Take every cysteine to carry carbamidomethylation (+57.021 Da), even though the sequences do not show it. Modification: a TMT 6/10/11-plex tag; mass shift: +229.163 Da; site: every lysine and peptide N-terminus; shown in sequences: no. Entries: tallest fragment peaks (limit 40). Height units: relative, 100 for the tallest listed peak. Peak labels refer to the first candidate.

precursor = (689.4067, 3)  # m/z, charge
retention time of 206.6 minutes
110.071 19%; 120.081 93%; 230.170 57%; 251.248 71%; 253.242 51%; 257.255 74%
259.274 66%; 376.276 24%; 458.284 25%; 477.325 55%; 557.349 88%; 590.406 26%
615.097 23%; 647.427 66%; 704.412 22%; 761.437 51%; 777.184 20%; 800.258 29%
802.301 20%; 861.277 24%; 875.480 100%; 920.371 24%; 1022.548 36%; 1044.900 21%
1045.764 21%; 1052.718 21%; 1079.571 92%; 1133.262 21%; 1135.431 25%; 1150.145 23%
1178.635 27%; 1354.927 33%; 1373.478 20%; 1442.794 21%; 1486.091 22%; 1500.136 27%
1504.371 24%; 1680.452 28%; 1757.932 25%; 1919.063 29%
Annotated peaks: 376.28 is y1+ +K, 477.33 is y2+ +T, 590.41 is y3+ +I, 647.43 is y4+ +G, 458.28 is b2+ +DL, 557.35 is b3+ +V, 704.41 is b4+ +F, 761.44 is b5+ +G, 875.48 is b6+ +N, 1022.55 is b7+ +F, 1079.57 is b8+ +G, 1178.64 is b9+ +V, 120.08 is F immonium, 230.17 is whole tag
Sequence: DLVFGNFGVLQGITK (confidence 99%)
Mods: only the fixed ones
Formula: C91[13C]8H158N20[15N]2O25
Share of listed intensity explained: 49%
Source protein: Cytokine-like nuclear factor N-PAC (MGAL_10B076947, A0A8B6GPA0)
Residues: 161-175
Species: Mytilus galloprovincialis
Observed mass: 2065.198 Da
Order taken from the database: D1-L2, L10-Q11

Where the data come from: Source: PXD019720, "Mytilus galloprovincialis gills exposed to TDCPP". The sample derives from Mytilus galloprovincialis. Sample details: run type: fraction series; material: gills; mixed conditions: control, solvent control (acetone) and TDCPP 10 µg/L at 7 and 28 days; extract: high pH reversed-phase peptide fraction; fraction: fraction 8. Proteins were subjected to digestion with trypsin. Acquisition was done on LTQ Orbitrap Elite.